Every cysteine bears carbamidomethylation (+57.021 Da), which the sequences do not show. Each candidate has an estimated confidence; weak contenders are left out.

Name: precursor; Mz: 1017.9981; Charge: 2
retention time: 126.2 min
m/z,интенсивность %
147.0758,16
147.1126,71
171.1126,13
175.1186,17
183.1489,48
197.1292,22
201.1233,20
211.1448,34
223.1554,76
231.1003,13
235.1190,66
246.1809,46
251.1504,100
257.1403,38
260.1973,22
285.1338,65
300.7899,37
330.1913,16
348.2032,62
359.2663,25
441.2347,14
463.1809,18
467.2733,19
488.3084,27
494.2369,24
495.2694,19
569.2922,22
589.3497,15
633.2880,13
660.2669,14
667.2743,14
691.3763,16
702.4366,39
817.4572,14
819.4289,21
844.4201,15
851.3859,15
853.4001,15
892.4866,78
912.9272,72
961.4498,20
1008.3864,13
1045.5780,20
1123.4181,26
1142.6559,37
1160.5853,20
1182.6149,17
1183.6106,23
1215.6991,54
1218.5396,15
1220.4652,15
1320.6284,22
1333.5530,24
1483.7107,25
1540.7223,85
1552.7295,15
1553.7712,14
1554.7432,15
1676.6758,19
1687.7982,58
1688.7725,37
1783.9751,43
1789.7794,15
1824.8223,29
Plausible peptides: {"IPHFGYCDEVDLTELVK": "very high"}
Modified residues: only the fixed ones | Error: +2.4 ppm | Share of listed intensity explained: 52% | Bond coverage: 15 of 16 | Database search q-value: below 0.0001 | Source protein: Dihydrolipoamide acetyltransferase component of pyruvate dehydrogenase complex (Dbt, F7EMY8) | Protein positions: 273-289 | Organism: Rattus norvegicus | Measured neutral mass: 2033.982 Da | Residues whose order the peaks leave open: E9-V10
Assignments: 147.1126: y1; 246.1809: y2; 359.2663: y3; 488.3084: y4; 589.3497: y5; 702.4366: y6; 817.4572: y7; 1045.5780: y9; 1160.5853: y10; 1320.6284: y11; 1483.7107: y12; 1540.7223: y13; 1687.7982: y14; 1824.8223: y15; 912.9272: y15^2; 961.4498: y16^2; 211.1448: b2; 348.2032: b3; 495.2694: b4; 1218.5396: b10; 1333.5530: b11; 667.2743: b11^2; 1789.7794: b15; 330.1913: b3-18; 183.1489: a2; 467.2733: a4; 235.1190: internal PH; 257.1403: internal HF-28; 285.1338: internal HF

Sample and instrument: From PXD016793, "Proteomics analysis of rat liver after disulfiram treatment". Source species: Rattus norvegicus. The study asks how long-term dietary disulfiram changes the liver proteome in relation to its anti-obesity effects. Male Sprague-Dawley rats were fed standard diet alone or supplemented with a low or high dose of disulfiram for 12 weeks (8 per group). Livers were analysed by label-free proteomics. Recorded for this sample: strain: Sprague-Dawley; material: liver; treatment: disulfiram; dose: 100 mg/kg body weight; medium: standard diet; time: 12 weeks. Enzyme: trypsin. The fragmentation method was HCD, and the measurements were made on Q Exactive.